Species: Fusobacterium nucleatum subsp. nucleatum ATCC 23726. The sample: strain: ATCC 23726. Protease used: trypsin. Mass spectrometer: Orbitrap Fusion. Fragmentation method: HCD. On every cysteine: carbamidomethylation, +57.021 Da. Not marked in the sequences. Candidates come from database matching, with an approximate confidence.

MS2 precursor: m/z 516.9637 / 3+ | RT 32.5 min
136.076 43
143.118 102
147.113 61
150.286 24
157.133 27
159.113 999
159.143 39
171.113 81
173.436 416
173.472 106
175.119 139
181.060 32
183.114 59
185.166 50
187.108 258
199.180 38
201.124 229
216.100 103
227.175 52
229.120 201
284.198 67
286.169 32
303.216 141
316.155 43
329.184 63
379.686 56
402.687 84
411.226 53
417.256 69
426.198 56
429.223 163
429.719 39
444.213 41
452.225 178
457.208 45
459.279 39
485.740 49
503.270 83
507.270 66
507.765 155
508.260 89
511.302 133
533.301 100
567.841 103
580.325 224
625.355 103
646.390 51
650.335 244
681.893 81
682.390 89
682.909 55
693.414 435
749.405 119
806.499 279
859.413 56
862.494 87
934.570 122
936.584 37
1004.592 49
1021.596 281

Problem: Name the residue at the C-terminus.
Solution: Arginine, R.

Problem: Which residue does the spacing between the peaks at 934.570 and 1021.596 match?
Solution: Observed difference: 87.026. Matching residue: serine (S). Residue mass: 87.032.

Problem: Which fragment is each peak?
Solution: y1 +R at 175.12; y2 +K at 303.22; y3 +N at 417.26; y4 +Y at 580.33; y5 +L at 693.41; y6 +I at 806.50; y7 +Q at 934.57; y8 +S at 1021.60; y8++ at 511.30; y9++ +I at 567.84; y10++ +D at 625.36; y11++ +L at 681.89; b2 +SV at 187.11; a2 at 159.11; int. IS-H2O at 183.11; int. IS at 201.12; int. SQ at 216.10; int. IL at 227.18; int. LD at 229.12; int. DIS at 316.16; int. ISQ at 329.18; int. DISQ at 444.21; immonium Y at 136.08; y11++ iso1 at 682.39

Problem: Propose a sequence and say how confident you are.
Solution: {"SVLDISQILYNKR": 0.99}

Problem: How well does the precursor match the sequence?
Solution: Compared with the calculated m/z (516.9630), the error amounts to +1.4 ppm.